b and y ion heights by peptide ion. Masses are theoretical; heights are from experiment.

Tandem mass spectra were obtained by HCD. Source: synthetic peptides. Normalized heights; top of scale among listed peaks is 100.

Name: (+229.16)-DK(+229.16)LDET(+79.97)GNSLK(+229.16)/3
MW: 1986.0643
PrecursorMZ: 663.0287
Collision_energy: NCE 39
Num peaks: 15
345.197 19 b1
351.731 8 b2++
376.276 44 y1
408.273 5 b3++
465.787 100 b4++
489.360 11 y2
530.308 15 b5++
576.392 15 y3
690.435 6 y4
702.455 2 b2
747.456 16 y5
815.539 2 b3
821.945 2 y10++
930.566 7 b4
1059.609 2 b5

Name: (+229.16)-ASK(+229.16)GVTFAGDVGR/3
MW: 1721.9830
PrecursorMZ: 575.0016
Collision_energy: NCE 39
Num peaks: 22
175.119 23 y1
232.140 4 y2
301.207 8 b1
331.209 100 y3
373.252 5 b3++
388.239 3 b2
401.763 8 b4++
446.236 1 y4
451.297 13 b5++
501.821 15 b6++
503.257 3 y5
574.294 3 y6
610.874 6 b8++
639.385 4 b9++
668.383 1 y11++
696.898 44 b10++
711.899 4 y12++
721.363 3 y7
746.432 2 b11++
774.943 4 b12++
822.410 4 y8
978.500 2 y10

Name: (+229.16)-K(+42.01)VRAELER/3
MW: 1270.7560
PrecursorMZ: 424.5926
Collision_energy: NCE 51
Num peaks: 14
175.119 100 y1
200.642 2 b1++
209.126 1 y3++
304.162 11 y2
328.226 21 b3++
363.745 2 b4++
387.217 1 y6++
400.276 69 b1
417.246 20 y3
428.266 16 b5++
436.751 4 y7++
499.344 12 b2
546.288 7 y4
617.325 13 y5

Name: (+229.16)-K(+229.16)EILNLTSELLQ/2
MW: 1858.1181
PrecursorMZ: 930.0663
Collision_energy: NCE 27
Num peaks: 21
147.076 8 y1
260.160 12 y2
373.245 3 y3
502.287 1 y4
585.387 4 b6++
587.428 1 b1
589.319 1 y5
635.910 8 b7++
679.426 5 b8++
716.471 1 b2
743.948 53 b9++
800.490 100 b10++
829.555 2 b3
857.032 67 b11++
942.639 3 b4
1056.682 2 b5
1169.766 3 b6
1270.813 2 b7
1357.846 1 b8
1486.888 2 b9
1599.972 2 b10

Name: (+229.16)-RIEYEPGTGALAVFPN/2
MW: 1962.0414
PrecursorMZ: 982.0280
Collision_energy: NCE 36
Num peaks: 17
133.061 8 y1
230.114 100 y2
377.182 17 y3
386.271 3 b1
588.317 3 b8++
616.827 15 b9++
628.398 5 b3
652.346 42 b10++
708.888 28 b11++
731.409 4 y7
744.406 20 b12++
791.461 2 b4
793.941 3 b13++
920.504 11 b5
1303.684 3 b10
1416.768 1 b11
1487.806 1 b12

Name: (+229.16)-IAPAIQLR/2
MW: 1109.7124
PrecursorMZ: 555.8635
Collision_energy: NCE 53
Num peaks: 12
175.119 77 y1
288.203 12 y2
343.254 73 b1
414.291 100 b2
416.262 6 y3
511.344 21 b3
529.346 5 y4
582.381 66 b4
600.383 3 y5
695.465 7 b5
697.436 9 y6
768.473 8 y7

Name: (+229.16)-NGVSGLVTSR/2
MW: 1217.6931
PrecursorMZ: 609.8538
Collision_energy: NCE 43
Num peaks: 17
175.119 93 y1
262.151 21 y2
344.213 41 b1
363.199 15 y3
401.235 47 b2
462.267 9 y4
500.303 36 b3
575.351 5 y5
587.335 20 b4
632.373 12 y6
644.357 100 b5
719.405 21 y7
757.441 79 b6
818.473 7 y8
856.509 20 b7
875.495 24 y9
957.557 4 b8